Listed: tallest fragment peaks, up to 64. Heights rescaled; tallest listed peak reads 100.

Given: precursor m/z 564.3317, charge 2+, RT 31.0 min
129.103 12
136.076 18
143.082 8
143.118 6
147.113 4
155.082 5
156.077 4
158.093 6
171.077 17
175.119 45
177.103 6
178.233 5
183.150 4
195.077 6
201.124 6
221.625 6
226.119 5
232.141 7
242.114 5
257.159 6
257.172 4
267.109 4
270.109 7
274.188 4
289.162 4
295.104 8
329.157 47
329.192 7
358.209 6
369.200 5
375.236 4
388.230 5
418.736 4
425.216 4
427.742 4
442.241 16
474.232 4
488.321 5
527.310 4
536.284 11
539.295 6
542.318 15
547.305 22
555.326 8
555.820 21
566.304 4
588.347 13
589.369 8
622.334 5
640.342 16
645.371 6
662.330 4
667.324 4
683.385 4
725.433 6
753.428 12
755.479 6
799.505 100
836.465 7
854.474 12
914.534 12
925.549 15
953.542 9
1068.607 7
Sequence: [Carbamidomethyl]-RDPLTITVR
Probability correct: 0.85
Competing matches: anything else - 0.15
Modified residues: carbamidomethylation on the N-terminus; Elemental formula: C48H86N16O15; Explained intensity: 57%; Taxon: Bos taurus; Neutral mass: 1126.649 Da; Order not fixed by the main ion series: P3-L4
Fragment assignments: [(175.119, "y1 +R"), (274.188, "y2 +V"), (375.236, "y3 +T"), (488.321, "y4 +I"), (589.369, "y5 +T"), (799.505, "y7 +PL"), (914.534, "y8 +D"), (329.157, "b2 +[Carbamidomethyl]-RD"), (539.295, "b4 +PL"), (640.342, "b5 +T"), (753.428, "b6 +I"), (854.474, "b7 +T"), (427.742, "b7²⁺"), (953.542, "b8 +V"), (158.093, "y1-NH3"), (257.159, "y2-NH3"), (358.209, "y3-NH3"), (622.334, "b5-H2O"), (836.465, "b7-H2O"), (418.736, "b7-H2O²⁺"), (725.433, "a6"), (925.549, "a8"), (555.326, "prec-H2O²⁺"), (555.820, "prec-NH3²⁺"), (201.124, "TV internal")]

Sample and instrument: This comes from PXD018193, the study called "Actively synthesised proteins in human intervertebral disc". Taxon: Homo sapiens. Conditions of this sample: material: nucleus pulposus; clinical group: adolescent idiopathic scoliosis (young, non-degenerated); treatment: ex vivo explant culture with heavy arginine and lysine in hypoxia (1% oxygen); time: 7 days; medium: arginine- and lysine-free alpha-MEM with 10% dialysed FBS, Arg6 and Lys4. The proteins were cleaved with trypsin. Instrument: Orbitrap Fusion Lumos; fragmentation: HCD.